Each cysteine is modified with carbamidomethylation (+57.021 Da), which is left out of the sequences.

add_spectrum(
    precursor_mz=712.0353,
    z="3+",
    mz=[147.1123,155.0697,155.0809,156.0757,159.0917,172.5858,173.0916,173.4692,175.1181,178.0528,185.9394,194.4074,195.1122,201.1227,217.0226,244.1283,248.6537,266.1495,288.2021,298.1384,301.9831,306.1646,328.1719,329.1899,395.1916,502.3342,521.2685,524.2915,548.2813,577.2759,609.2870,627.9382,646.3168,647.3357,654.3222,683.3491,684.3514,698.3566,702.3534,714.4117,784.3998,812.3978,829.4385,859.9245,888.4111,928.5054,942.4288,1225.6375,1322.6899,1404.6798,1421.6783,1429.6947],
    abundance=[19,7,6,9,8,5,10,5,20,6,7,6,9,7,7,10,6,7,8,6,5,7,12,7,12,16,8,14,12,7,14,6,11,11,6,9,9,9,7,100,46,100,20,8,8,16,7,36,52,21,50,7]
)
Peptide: RGNPVSSNPPAEVDPDTILR - confident
Modifications: none; Chemical formula: C90H148N28O32; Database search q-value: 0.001; Protein match: Polymerase delta-interacting protein 3 (Poldip3, A6HT84); Residues whose order the peaks leave open: R1-N3, P4-V5, P10-E12, P15-D16, T17-I18
Labelled peaks: 812.3978 b8 | 714.4117 y6 | 1322.6899 y12 | 784.3998 a8 | 1225.6375 y11 | 829.4385 y7 | 175.1181 y1 | 928.5054 y8 | 502.3342 y4 | 524.2915 b5 | 609.2870 internal-PPAEVD | 395.1916 internal-PPAE | 328.1719 b3 | 156.0757 b3-NH3++ | 698.3566 b7 | 195.1122 internal-PP | 288.2021 y2 | 306.1646 b6++ | 266.1495 internal-PPA | 298.1384 internal-PAE

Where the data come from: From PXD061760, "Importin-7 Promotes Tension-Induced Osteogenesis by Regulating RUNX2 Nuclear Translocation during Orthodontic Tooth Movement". Sample: Rattus norvegicus. Sample details: material: bone marrow mesenchymal stem cells (lysate); pull-down: IgG control; extract: immunoprecipitate. Digestion: trypsin. MS/MS acquired on Q Exactive. The peak lists were processed by MaxQuant, which moves fragments of known charge to their 1+ m/z.